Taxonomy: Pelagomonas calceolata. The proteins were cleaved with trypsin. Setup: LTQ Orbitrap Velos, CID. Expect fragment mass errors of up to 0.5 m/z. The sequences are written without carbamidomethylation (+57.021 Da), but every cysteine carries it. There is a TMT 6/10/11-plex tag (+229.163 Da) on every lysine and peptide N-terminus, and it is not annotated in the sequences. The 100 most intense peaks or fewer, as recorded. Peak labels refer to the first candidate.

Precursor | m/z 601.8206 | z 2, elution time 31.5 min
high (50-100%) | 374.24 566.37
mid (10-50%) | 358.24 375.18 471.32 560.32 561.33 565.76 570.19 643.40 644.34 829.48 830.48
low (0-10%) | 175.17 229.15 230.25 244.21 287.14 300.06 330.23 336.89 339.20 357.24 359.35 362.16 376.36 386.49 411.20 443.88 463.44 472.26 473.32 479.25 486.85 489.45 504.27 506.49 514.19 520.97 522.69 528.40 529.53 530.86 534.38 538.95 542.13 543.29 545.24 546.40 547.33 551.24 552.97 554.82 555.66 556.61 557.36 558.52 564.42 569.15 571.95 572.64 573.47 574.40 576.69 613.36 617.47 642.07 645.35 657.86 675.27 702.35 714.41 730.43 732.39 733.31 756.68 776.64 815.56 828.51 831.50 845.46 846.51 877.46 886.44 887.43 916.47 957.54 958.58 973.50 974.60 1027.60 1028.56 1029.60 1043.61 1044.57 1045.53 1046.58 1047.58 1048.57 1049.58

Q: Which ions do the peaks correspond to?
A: y1 = 175.17, y4 = 374.24, y6 = 560.32, y7 = 675.27, y8 = 732.39, y9 = 845.46, b1 = 287.14, b2 = 358.24, b3 = 471.32, b4 = 528.40, b5 = 643.40, b7 = 829.48, b8 = 886.44, b9 = 957.54, b10 = 1028.56, y2-NH3 = 229.15, y4-NH3 = 357.24, y6-NH3 = 543.29, y9-NH3 = 828.51, a2 = 330.23, b2 isotope = 359.35, y4 isotope = 375.18, y6 isotope = 561.33, b5 isotope = 644.34, y8 isotope = 733.31, b7 isotope = 830.48, y9 isotope = 846.51, b8 isotope = 887.43, b9 isotope = 958.58, b10 isotope = 1029.60

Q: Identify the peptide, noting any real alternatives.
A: GALGDADGAAR - near certain